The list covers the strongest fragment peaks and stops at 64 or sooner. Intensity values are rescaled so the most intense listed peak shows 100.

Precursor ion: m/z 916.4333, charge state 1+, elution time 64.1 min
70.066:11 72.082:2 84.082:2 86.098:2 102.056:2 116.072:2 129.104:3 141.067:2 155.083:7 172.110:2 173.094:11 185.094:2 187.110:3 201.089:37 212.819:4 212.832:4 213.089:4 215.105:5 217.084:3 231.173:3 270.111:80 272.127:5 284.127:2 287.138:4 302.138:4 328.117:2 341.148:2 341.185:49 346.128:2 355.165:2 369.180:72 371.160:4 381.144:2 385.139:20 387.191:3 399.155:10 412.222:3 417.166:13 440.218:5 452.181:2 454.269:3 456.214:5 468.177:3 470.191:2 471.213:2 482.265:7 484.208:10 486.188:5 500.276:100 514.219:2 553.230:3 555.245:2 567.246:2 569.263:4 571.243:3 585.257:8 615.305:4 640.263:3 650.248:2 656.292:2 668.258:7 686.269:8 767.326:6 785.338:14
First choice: AETDPGDVL, 0.99
Elemental formula: C38H61N9O17; Theoretical neutral mass: 915.4185 Da; Backbone bonds with an ion: 7 of 8; From protein: Rho guanine nucleotide exchange factor 12 (ARHGEF12, Q9NZN5); Organism: Homo sapiens; Neutral mass: 915.426 Da; Order not shown by the fragments: A1-E2
Fragment annotation: 70.066 P immonium, 72.082 V immonium, 86.098 L/I immonium, 102.056 E immonium, 155.083 int(PG), 173.094 a2+, 185.094 int(DP-CO), 187.110 int(DV-CO), 201.089 b2+, 213.089 int(DP), 215.105 int(DV), 217.084 int(TD), 231.173 y2+, 270.111 int(DPG), 272.127 int(GDV), 302.138 b3+, 328.117 int(ETD-H2O), 346.128 int(ETD), 369.180 int(PGDV), 371.160 int(TDPG), 385.139 int(DPGD), 399.155 b4-H2O+, 417.166 b4+, 482.265 y5-H2O+, 500.276 y5+, 514.219 b5+, 553.230 b6-H2O+, 571.243 b6+, 615.305 y6+, 668.258 b7-H2O+, 686.269 b7+, 767.326 b8-H2O+, 785.338 b8+

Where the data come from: Source species: Homo sapiens. The sample: strain: HAP1; material: cultured cells; extract: HLA class I immunopeptides (W6/32 immunoprecipitation). Which protease was used? None; the peptides were measured undigested. Fragmentation: HCD; instrument: Q Exactive HF.